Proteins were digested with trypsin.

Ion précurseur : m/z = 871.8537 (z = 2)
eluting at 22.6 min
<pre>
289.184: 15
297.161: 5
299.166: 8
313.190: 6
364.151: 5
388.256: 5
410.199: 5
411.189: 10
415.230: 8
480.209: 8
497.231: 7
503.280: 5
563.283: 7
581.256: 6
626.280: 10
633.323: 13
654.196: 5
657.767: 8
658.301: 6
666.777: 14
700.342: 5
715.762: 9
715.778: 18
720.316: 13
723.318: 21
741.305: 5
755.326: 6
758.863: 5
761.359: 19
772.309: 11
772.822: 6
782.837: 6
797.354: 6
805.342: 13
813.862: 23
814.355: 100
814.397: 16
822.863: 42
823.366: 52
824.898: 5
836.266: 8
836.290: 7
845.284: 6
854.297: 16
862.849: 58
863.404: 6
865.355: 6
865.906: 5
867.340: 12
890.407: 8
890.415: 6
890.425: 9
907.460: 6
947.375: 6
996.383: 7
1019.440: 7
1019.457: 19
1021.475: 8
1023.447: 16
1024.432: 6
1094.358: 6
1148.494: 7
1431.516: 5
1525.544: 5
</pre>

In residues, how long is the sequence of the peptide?
A total of 15 residues.

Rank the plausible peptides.
QALDS(ph)EEEEEDVAAK
Posterior probability: 0.99

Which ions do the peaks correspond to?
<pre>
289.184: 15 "y3"
297.161: 5 "none"
299.166: 8 "none"
313.190: 6 "b3"
364.151: 5 "none"
388.256: 5 "y4"
410.199: 5 "b4-18"
411.189: 10 "b4-17"
415.230: 8 "none"
480.209: 8 "none"
497.231: 7 "b5-98"
503.280: 5 "y5"
563.283: 7 "none"
581.256: 6 "none"
626.280: 10 "b6-98"
633.323: 13 "none"
654.196: 5 "none"
657.767: 8 "none"
658.301: 6 "none"
666.777: 14 "y12-98^2+"
700.342: 5 "none"
715.762: 9 "y12^2+"
715.778: 18 "none"
720.316: 13 "none"
723.318: 21 "y13-98^2+"
741.305: 5 "none"
755.326: 6 "b7-98"
758.863: 5 "none"
761.359: 19 "y7"
772.309: 11 "y13^2+"
772.822: 6 "none"
782.837: 6 "none"
797.354: 6 "none"
805.342: 13 "none"
813.862: 23 "none"
814.355: 100 "none"
814.397: 16 "none"
822.863: 42 "parent-98^2+"
823.366: 52 "parent-98^2+ iso1"
824.898: 5 "none"
836.266: 8 "b7-17"
836.290: 7 "none"
845.284: 6 "none"
854.297: 16 "none"
862.849: 58 "parent-18^2+"
863.404: 6 "none"
865.355: 6 "none"
865.906: 5 "none"
867.340: 12 "none"
890.407: 8 "y8"
890.415: 6 "none"
890.425: 9 "none"
907.460: 6 "none"
947.375: 6 "none"
996.383: 7 "none"
1019.440: 7 "none"
1019.457: 19 "y9"
1021.475: 8 "none"
1023.447: 16 "none"
1024.432: 6 "none"
1094.358: 6 "b9-17"
1148.494: 7 "y10"
1431.516: 5 "none"
1525.544: 5 "b13"
</pre>

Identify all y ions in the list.
y3, y4, y5, y7, y8, y9, y10, y12 and y13.

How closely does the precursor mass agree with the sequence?
Calc. m/z 871.8538, error -0.2 ppm.